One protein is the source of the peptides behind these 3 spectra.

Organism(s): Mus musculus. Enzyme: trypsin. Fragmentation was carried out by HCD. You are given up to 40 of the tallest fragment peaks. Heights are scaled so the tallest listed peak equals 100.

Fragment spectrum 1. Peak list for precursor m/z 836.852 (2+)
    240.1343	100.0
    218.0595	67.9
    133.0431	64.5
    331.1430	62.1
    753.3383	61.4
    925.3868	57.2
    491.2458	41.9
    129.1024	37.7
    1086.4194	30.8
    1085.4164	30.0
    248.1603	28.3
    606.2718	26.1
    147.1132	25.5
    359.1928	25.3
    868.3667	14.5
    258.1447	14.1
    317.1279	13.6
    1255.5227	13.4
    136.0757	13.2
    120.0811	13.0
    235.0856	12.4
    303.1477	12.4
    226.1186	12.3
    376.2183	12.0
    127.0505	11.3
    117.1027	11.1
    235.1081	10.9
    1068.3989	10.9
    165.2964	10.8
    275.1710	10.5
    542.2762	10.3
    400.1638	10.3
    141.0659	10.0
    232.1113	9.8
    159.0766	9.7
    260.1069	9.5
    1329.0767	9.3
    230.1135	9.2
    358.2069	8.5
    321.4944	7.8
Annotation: {"147.1132": "y_1", "248.1603": "y_2", "376.2183": "y_3", "491.2458": "y_4", "606.2718": "y_5", "753.3383": "y_6", "868.3667": "y_7", "925.3868": "y_8", "1085.4164": "y_9", "1255.5227": "y_11", "159.0766": "b_2", "258.1447": "b_3", "129.1024": "y_1-18", "358.2069": "y_3-18", "359.1928": "y_3-17", "1068.3989": "y_9-17", "141.0659": "b_2-18", "240.1343": "b_3-18", "400.1638": "b_4-18", "218.0595": "int C[Carbamidomethyl]G", "230.1135": "int QT", "232.1113": "int VC[Carbamidomethyl]-28", "260.1069": "int VC[Carbamidomethyl]", "317.1279": "int VC[Carbamidomethyl]G", "331.1430": "int C[Carbamidomethyl]GL", "120.0811": "immonium F", "133.0431": "immonium C(cam)", "1086.4194": "y_9+i"}
Plausible peptides:
1) GTVC[Carbamidomethyl]GLC[Carbamidomethyl]GN[Deamidated]FDDQTK | very high

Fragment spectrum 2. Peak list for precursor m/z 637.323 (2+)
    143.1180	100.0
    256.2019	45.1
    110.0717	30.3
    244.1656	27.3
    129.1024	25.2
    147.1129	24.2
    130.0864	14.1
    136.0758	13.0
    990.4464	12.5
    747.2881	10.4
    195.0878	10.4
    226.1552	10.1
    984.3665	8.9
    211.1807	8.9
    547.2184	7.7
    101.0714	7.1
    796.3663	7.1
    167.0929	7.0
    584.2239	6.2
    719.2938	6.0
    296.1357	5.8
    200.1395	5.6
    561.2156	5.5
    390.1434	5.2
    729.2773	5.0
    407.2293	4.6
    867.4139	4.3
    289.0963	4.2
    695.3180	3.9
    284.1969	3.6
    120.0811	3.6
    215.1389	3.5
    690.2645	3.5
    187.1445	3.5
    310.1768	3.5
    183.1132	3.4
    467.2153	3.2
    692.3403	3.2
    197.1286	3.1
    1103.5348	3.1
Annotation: {"147.1129": "y_1", "244.1656": "y_2", "407.2293": "y_3", "695.3180": "y_5", "796.3663": "y_6", "467.2153": "y_7^2", "990.4464": "y_8", "1103.5348": "y_9", "284.1969": "b_2", "867.4139": "b_7", "129.1024": "y_1-18", "130.0864": "y_1-17", "226.1552": "y_2-18", "143.1180": "a_1", "256.2019": "a_2", "167.0929": "int GH-28", "195.0878": "int GH", "289.0963": "int C[Carbamidomethyl]Q", "296.1357": "int GHT", "390.1434": "int TC[Carbamidomethyl]Q", "101.0714": "immonium Q", "110.0717": "immonium H", "136.0758": "immonium Y"}
Plausible peptides:
1) [Carbamidomethyl]-LIGHTC[Carbamidomethyl]QYPK | high

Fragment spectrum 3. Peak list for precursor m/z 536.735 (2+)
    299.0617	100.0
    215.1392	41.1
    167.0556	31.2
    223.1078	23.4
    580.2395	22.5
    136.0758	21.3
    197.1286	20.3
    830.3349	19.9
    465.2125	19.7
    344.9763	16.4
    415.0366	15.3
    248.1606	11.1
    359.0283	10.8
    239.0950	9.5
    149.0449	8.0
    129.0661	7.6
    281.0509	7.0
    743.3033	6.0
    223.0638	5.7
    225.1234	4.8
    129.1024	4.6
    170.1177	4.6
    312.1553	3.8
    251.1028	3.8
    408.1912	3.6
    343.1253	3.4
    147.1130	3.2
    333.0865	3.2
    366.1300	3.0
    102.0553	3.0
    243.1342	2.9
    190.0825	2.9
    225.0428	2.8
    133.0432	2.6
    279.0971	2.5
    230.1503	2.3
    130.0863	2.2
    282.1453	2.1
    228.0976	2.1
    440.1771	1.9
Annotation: {"147.1130": "y_1", "248.1606": "y_2", "408.1912": "y_3", "465.2125": "y_4", "580.2395": "y_5", "743.3033": "y_6", "830.3349": "y_7", "243.1342": "b_2", "129.1024": "y_1-18", "130.0863": "y_1-17", "230.1503": "y_2-18", "225.1234": "b_2-18", "312.1553": "b_3-18", "102.0553": "a_1", "215.1392": "a_2", "333.0865": "int N[Deamidated]GC[Carbamidomethyl]", "366.1300": "int SYN[Deamidated]", "133.0432": "immonium C(cam)", "136.0758": "immonium Y"}
Plausible peptides:
1) EISYN[Deamidated]GC[Carbamidomethyl]TK | very high

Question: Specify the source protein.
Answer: Mucin-2 (Muc2, Q80Z19).